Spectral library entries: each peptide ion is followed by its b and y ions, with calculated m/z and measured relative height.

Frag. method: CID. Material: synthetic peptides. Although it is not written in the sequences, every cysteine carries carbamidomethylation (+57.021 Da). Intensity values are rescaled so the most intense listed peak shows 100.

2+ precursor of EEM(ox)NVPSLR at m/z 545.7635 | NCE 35
<pre>
175.12|1 "y1"
259.09|1 "b2"
286.18|1 "y5 2+"
288.20|1 "y2"
343.20|1 "y6 2+"
375.24|2 "y3"
406.13|1 "b3"
416.72|2 "y7 2+"
472.29|100 "y4"
481.24|1 "y8 2+"
520.17|1 "b4"
571.36|3 "y5"
619.24|10 "b5"
685.40|3 "y6"
716.29|1 "b6"
832.43|2 "y7"
916.41|1 "b8"
961.48|1 "y8"
</pre>

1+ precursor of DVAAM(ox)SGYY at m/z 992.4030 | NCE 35
<pre>
286.14|1 "b3"
345.14|1 "y2"
357.18|1 "b4"
402.17|1 "y3"
489.20|2 "y4"
504.21|10 "b5"
591.24|5 "b6"
636.23|11 "y5"
648.27|11 "b7"
707.27|15 "y6"
778.31|14 "y7"
811.33|100 "b8"
877.38|1 "y8"
</pre>

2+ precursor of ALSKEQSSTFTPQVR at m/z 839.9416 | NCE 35
<pre>
272.16|2 "b3"
274.19|2 "y2"
400.26|3 "b4"
402.25|3 "y3"
416.21|1 "b8 2+"
468.25|2 "y8 2+"
499.30|100 "y4"
529.30|18 "b5"
540.27|1 "b10 2+"
590.80|1 "b11 2+"
600.35|45 "y5"
639.32|6 "b12 2+"
640.32|6 "y11 2+"
657.36|20 "b6"
703.35|1 "b13 2+"
704.36|21 "y12 2+"
744.39|15 "b7"
747.41|61 "y6"
747.88|61 "y13 2+"
752.89|2 "b14 2+"
804.42|17 "y14 2+"
831.42|56 "b8"
848.46|19 "y7"
932.47|7 "b9"
935.49|38 "y8"
1022.53|64 "y9"
1079.54|20 "b10"
1150.59|55 "y10"
1180.58|46 "b11"
1277.64|1 "b12"
1279.63|48 "y11"
1405.70|3 "b13"
1407.72|1 "y12"
1494.75|2 "y13"
1504.76|8 "b14"
1607.84|1 "y14"
</pre>

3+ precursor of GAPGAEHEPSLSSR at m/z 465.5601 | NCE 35
<pre>
175.10|5 "y3 2+"
175.12|5 "y1"
226.12|4 "b3"
262.15|3 "y2"
275.15|2 "y5 2+"
283.14|2 "b4"
323.68|5 "y6 2+"
349.18|18 "y3"
354.18|3 "b5"
375.16|3 "b8 2+"
388.20|5 "y7 2+"
456.73|100 "y8 2+"
462.27|1 "y4"
483.22|1 "b6"
521.25|6 "y9 2+"
523.75|14 "b11 2+"
556.77|10 "y10 2+"
567.26|5 "b12 2+"
585.28|26 "y11 2+"
620.28|2 "b7"
633.81|88 "y12 2+"
646.35|4 "y6"
669.33|6 "y13 2+"
749.32|2 "b8"
775.39|1 "y7"
846.37|1 "b9"
912.45|1 "y8"
933.41|1 "b10"
</pre>

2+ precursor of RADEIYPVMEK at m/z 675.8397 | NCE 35
<pre>
228.15|2 "b2"
276.16|9 "y2"
293.15|1 "b5 2+"
302.16|1 "y5 2+"
343.17|21 "b3"
374.68|3 "b6 2+"
407.20|29 "y3"
423.21|6 "b7 2+"
440.24|1 "y7 2+"
472.22|15 "b4"
506.26|2 "y4"
538.27|2 "b9 2+"
562.27|1 "y9 2+"
585.30|26 "b5"
597.79|1 "y10 2+"
602.79|2 "b10 2+"
603.32|51 "y5"
748.36|100 "b6"
766.38|13 "y6"
845.42|3 "b7"
879.46|9 "y7"
944.48|76 "b8"
1008.51|19 "y8"
1075.52|49 "b9"
1123.53|3 "y9"
1194.57|3 "y10"
1204.57|38 "b10"
</pre>

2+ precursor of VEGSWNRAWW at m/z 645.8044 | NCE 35
<pre>
205.10|17 "y1"
229.12|10 "b2"
286.14|3 "b3"
373.17|4 "b4"
391.18|28 "y2"
415.20|1 "b7 2+"
450.72|2 "b8 2+"
462.21|5 "y3"
503.24|1 "y7 2+"
531.75|12 "y8 2+"
543.76|80 "b9 2+"
559.25|4 "b5"
596.27|8 "y9 2+"
618.31|21 "y4"
673.29|2 "b6"
732.36|16 "y5"
829.40|19 "b7"
900.43|60 "b8"
918.44|16 "y6"
1005.47|4 "y7"
1062.49|38 "y8"
1086.51|100 "b9"
1191.53|1 "y9"
</pre>

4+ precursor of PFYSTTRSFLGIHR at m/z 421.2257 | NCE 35
<pre>
156.59|5 "y2 2+"
161.43|1 "y4 3+"
175.12|10 "y1"
199.13|6 "y5 3+"
213.13|4 "y3 2+"
241.65|10 "y4 2+"
245.13|17 "b2"
277.16|1 "y7 3+"
298.19|5 "y5 2+"
312.18|47 "y2"
329.19|1 "y8 3+"
371.72|2 "y6 2+"
408.19|12 "b3"
415.24|10 "y7 2+"
425.26|7 "y3"
425.57|7 "y11 3+"
427.21|3 "b7 2+"
470.73|9 "b8 2+"
479.92|69 "y12 3+"
482.28|47 "y4"
493.29|2 "y8 2+"
495.22|3 "b4"
503.26|10 "b13 3+"
528.95|41 "y13 3+"
544.26|27 "b9 2+"
594.34|34 "y10 2+"
595.37|17 "y5"
596.27|3 "b5"
600.81|6 "b10 2+"
629.32|20 "b11 2+"
637.85|100 "y11 2+"
697.32|1 "b6"
719.38|11 "y12 2+"
742.44|1 "y6"
754.39|1 "b13 2+"
829.47|1 "y7"
853.42|1 "b7"
940.45|2 "b8"
1086.62|1 "y9"
1087.52|1 "b9"
1200.60|1 "b10"
1257.63|1 "b11"
</pre>

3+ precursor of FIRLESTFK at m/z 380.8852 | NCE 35
<pre>
147.11|1 "y1"
198.12|1 "y3 2+"
209.13|1 "b3 2+"
241.63|1 "y4 2+"
261.16|7 "b2"
265.68|1 "b4 2+"
294.18|2 "y2"
306.16|1 "y5 2+"
330.20|11 "b5 2+"
362.70|1 "y6 2+"
373.71|1 "b6 2+"
395.23|2 "y3"
417.26|2 "b3"
424.24|1 "b7 2+"
440.75|100 "y7 2+"
482.26|16 "y4"
497.29|61 "y8 2+"
497.77|61 "b8 2+"
530.34|1 "b4"
611.30|1 "y5"
659.39|2 "b5"
724.39|1 "y6"
746.42|1 "b6"
847.47|1 "b7"
</pre>

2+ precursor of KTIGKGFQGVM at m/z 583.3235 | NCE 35
<pre>
230.15|5 "b2"
249.13|2 "y2"
293.19|1 "b6 2+"
306.15|1 "y3"
343.23|10 "b3"
366.72|2 "b7 2+"
400.26|4 "b4"
412.21|1 "y8 2+"
430.75|8 "b8 2+"
434.21|4 "y4"
459.26|3 "b9 2+"
468.75|2 "y9 2+"
508.80|100 "b10 2+"
519.28|4 "y10 2+"
528.35|22 "b5"
581.28|1 "y5"
585.37|1 "b6"
638.30|3 "y6"
732.44|11 "b7"
766.39|3 "y7"
823.41|20 "y8"
860.50|17 "b8"
917.52|5 "b9"
936.50|27 "y9"
1016.59|6 "b10"
1037.54|45 "y10"
</pre>